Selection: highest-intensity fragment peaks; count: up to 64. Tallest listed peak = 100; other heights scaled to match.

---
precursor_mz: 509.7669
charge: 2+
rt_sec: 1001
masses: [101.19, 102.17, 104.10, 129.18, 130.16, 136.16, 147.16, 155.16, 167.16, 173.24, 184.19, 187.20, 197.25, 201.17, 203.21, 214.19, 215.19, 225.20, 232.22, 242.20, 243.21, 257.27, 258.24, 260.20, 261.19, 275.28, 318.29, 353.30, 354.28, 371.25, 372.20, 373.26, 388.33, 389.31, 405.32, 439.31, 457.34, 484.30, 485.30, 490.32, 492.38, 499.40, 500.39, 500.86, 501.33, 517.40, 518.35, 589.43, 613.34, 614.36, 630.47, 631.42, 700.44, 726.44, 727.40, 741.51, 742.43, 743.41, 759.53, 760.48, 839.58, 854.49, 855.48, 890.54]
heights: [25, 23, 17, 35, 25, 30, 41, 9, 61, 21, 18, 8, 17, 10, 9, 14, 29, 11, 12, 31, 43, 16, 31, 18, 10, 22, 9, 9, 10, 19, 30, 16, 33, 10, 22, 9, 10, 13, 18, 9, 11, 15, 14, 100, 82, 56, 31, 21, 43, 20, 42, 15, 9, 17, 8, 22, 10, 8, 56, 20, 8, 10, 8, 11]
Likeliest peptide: QMEIELQK
Confidence: 0.99
Other candidates: n/a
Modifications: none | Chemical formula: C43H75N11O15S | Monoisotopic mass: 1017.5165 Da | Precursor error: +2.7 ppm | Cleavages seen: 7 of 7 | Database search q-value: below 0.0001 | Order taken from the database: none
Assignments: 500.86 = precursor-H2O++ | 517.40 = y4 | 759.53 = y6 | 613.34 = b5-H2O | 243.21 = b2-NH3 | 630.47 = y5 | 147.16 = y1 | 129.18 = y1-H2O | 388.33 = y3 | 242.20 = b2-H2O | 258.24 = y2-NH3 | 372.20 = b3-NH3 | 101.19 = a1 | 741.51 = y6-H2O | 275.28 = y2 | 760.48 = y6 13C | 371.25 = b3-H2O | 260.20 = b2 | 485.30 = b4-NH3 | 104.10 = immonium M | 726.44 = b6-H2O | 257.27 = y2-H2O | 499.40 = y4-H2O | 484.30 = b4-H2O | 232.22 = a2 | 890.54 = y7 | 742.43 = y6-H2O 13C | 854.49 = b7-H2O

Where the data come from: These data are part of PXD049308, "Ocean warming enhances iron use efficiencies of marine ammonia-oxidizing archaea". Organism of origin: Nitrosopumilus maritimus SCM1. The peptides come from proteins digested with trypsin. Instrument = Orbitrap Fusion. Low-resolution MS/MS; allow 0.5 m/z on fragment masses.